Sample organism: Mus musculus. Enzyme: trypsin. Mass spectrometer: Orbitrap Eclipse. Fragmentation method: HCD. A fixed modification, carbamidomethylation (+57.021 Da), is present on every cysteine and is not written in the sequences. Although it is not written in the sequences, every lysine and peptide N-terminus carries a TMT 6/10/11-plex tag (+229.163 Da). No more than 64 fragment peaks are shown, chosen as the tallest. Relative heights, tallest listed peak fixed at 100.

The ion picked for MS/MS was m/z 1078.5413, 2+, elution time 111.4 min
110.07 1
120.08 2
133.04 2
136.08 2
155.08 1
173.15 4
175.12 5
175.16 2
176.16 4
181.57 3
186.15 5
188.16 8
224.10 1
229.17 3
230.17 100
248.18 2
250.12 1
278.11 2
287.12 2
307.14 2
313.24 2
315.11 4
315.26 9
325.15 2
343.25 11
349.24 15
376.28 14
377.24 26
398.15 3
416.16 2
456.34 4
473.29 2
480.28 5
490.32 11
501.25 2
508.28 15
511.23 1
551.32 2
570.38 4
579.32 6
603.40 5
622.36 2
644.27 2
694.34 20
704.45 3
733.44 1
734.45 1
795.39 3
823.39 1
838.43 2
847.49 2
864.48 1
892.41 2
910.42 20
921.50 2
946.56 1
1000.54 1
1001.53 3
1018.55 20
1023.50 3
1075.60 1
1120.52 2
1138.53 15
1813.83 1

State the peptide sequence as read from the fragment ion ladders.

With a charge of 2+, the precursor at m/z 1078.5413 amounts to 2155.068 Da as a neutral molecule.

Stepping through the y ions from the C-terminus, beginning from water plus a proton (19.018):
y1 376.28: +357.26 = K(+229.16)
y2 490.32: +114.04 = N
y3 603.40: +113.08 = L/I
y4 704.45: +101.05 = T
y5 864.48: +160.03 = C(+57.02)
y6 921.50: +57.02 = G
y7 1018.55: +97.05 = P
Step from the last y ion to MH+: 1137.53 = an open gap

Reading the b ions from the N-terminus, with a proton (1.007) as the start:
b1 377.24: +376.23 = F with the terminal +229.16
b2 508.28: +131.04 = M
b3 579.32: +71.04 = A
b4 694.34: +115.02 = D
b5 795.39: +101.05 = T
b6 910.42: +115.03 = D
b7 1023.50: +113.08 = L/I
b8 1138.53: +115.03 = D

The assignment is FMADTDLDPGCTLNK, and calculation gives its mass as 2155.070 Da. Note that the steps do not separate L from I.

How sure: 0.99
Marked peaks: tag ion (230.17) | b1 (377.24) | b6 (910.42) | y7 (1018.55) | b4 (694.34) | a1 (349.24) | b8 (1138.53) | b2 (508.28) | y1 (376.28) | y2 (490.32) | b3 (579.32) | a2 (480.28) | y3 (603.40) | internal PGC (315.11) | b7 (1023.50) | y7-NH3 (1001.53) | y4 (704.45) | b5 (795.39) | a3 (551.32) | y6 (921.50) | y2-NH3 (473.29) | F immonium (120.08) | C(cam) immonium (133.04) | internal PGCT (416.16) | b8-H2O (1120.52) | b6-H2O (892.41) | internal PG (155.08) | y5 (864.48) | y7-H2O (1000.54)